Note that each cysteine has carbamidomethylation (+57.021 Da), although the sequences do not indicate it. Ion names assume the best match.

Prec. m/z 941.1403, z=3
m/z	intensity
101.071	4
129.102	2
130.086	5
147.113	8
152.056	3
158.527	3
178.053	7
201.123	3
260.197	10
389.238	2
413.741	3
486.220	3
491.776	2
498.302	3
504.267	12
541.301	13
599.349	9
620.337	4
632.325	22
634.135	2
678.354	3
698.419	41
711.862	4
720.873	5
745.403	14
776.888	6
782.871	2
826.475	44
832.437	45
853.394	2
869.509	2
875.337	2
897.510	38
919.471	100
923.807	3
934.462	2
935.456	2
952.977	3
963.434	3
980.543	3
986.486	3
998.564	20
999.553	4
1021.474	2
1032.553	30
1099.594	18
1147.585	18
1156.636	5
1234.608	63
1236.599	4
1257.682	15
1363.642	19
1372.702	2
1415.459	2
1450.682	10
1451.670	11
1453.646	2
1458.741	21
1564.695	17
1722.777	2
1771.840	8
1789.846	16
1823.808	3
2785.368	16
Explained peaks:
y1 147.113
y2 260.197
y3 389.238
y4 504.267
y5 632.325
y6 745.403
y7 832.437
y8 919.471
y9 1032.553
y10 1147.585
y11 1234.608
y12 1363.642
y13 1450.682
y14 2+ 782.871
y16 1722.777
b4 498.302
b5 599.349
b6 698.419
b7 826.475
b7 2+ 413.741
b8 897.510
b9 998.564
b10 1099.594
b11 1156.636
b12 1257.682
b14 1458.741
b17 1789.846
y1-H2O 129.102
y1-NH3 130.086
y16-NH3 2+ 853.394
b9-H2O 980.543
b10-H2O 2+ 541.301
b12-H2O 2+ 620.337
b14-H2O 2+ 720.873
b17-H2O 1771.840
b19-H2O 2+ 986.486
precursor-NH3 3+ 935.456
TV internal 201.123
IQDE internal 486.220
Imm-Q 101.071
Suggested sequence: VRELTVQATTGTNSESDLSSIQDEIK
Probability: 0.99
PTMs: none
Elemental formula: C116H197N33O48
Mass error: +0.1 ppm
Matched intensity: 85%
Bonds covered: 22 of 25
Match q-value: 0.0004
Protein match: Flagellin (fliC, P04949)
Protein positions: 92-117
Taxon: Escherichia coli
Stretches of unproven order: V1-L4

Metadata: Sample origin: Escherichia coli. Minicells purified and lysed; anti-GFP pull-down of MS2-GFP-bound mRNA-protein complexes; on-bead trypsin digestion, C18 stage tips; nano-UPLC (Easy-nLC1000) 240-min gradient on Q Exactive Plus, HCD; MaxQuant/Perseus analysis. Experimental condition: strain: chi1488 (minicell-producing); material: minicells (cell poles); extract: anti-GFP pull-down of MS2-GFP-bound RNA, on-bead tryptic digest. Cleavage enzyme: trypsin. Mass spectrometer: Q Exactive Plus. Processing: isotope clusters collapsed and converted to charge 1; other peaks left as measured.